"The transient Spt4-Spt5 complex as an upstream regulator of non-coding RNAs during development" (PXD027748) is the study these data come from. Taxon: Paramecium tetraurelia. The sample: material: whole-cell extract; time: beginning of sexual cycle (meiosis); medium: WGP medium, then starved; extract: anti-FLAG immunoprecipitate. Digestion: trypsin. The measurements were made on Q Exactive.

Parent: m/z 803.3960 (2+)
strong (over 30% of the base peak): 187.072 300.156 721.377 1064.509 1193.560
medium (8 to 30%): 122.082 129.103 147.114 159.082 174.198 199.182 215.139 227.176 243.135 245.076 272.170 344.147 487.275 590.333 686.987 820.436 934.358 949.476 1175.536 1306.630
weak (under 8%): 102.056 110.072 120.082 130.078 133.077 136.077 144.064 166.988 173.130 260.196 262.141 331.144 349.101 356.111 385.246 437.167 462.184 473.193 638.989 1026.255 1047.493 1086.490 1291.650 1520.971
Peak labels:
147.114 → y(1)+ +K
260.196 → y(2)+ +I
590.333 → y(5)+ +CNL
721.377 → y(6)+ +M
820.436 → y(7)+ +V
949.476 → y(8)+ +E
1064.509 → y(9)+ +D
1193.560 → y(10)+ +E
1306.630 → y(11)+ +I
187.072 → b(2)+ +GE
300.156 → b(3)+ +L
129.103 → y(1)-H2O+
1047.493 → y(9)-NH3+
1175.536 → y(10)-H2O+
199.182 → internal LI-CO
215.139 → internal EL-CO
227.176 → internal LI
243.135 → internal EL
245.076 → internal ED
331.144 → internal CNL
344.147 → internal DEV
349.101 → internal MCN
462.184 → internal MCNL
102.056 → imm(E)
Shortlist:
  GELIEDEVMCNLIK (99%)
Molecular formula: C68H116N16O24S2
Error: -1.0 ppm
Intensity explained: 73%
Bonds covered: 10 of 13
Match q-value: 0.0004
Observed mass: 1604.777 Da
Stretches of unproven order: G1-E2, C10-L12